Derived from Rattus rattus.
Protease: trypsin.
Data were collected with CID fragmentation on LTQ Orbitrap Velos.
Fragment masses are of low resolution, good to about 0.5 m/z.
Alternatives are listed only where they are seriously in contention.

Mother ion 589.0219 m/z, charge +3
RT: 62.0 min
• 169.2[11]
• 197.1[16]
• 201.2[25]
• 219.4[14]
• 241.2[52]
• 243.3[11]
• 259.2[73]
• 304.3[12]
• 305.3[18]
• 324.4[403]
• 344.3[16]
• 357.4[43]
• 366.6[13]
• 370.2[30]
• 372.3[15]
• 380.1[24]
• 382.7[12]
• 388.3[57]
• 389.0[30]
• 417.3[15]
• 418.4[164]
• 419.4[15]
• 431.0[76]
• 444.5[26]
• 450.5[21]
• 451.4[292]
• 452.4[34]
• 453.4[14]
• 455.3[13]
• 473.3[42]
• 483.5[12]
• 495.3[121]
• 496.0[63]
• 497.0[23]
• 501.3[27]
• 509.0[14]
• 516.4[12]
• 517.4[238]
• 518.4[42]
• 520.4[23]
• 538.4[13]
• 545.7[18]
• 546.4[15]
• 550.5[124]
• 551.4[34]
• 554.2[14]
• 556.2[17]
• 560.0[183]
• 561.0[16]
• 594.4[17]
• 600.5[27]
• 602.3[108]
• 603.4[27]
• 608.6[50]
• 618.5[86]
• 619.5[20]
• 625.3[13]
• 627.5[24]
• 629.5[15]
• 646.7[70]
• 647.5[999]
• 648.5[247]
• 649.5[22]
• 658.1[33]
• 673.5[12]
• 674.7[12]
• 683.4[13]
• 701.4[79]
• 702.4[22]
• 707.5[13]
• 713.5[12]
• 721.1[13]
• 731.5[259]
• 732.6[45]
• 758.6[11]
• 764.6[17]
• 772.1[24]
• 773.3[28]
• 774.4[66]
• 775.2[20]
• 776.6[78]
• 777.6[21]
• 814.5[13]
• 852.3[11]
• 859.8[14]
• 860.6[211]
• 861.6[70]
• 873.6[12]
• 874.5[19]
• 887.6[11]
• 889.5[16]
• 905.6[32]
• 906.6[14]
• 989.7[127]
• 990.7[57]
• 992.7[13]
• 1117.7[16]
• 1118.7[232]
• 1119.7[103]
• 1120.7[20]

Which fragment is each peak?
y3^2: 324.4
b1: 418.4
b1+i: 419.4
b5^2: 431.0
y1: 451.4
y1+i: 452.4
b6^2: 495.3
b2: 517.4
b2+i: 518.4
y2: 550.5
y2+i: 551.4
b7^2: 560.0
b3-H2O: 600.5
b8^2: 608.6
b3: 618.5
b3+i: 619.5
y3: 647.5
y3+i: 648.5
b9^2: 658.1
b4: 731.5
b4+i: 732.6
y4: 776.6
y4+i: 777.6
b5: 860.6
b5+i: 861.6
y5: 905.6
y5+i: 906.6
b6: 989.7
b6+i: 990.7
b7: 1118.7
b7+i: 1119.7

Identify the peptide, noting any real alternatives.
- [iTRAQ8plex]-IVTLEEEPVK[iTRAQ8plex] [99%]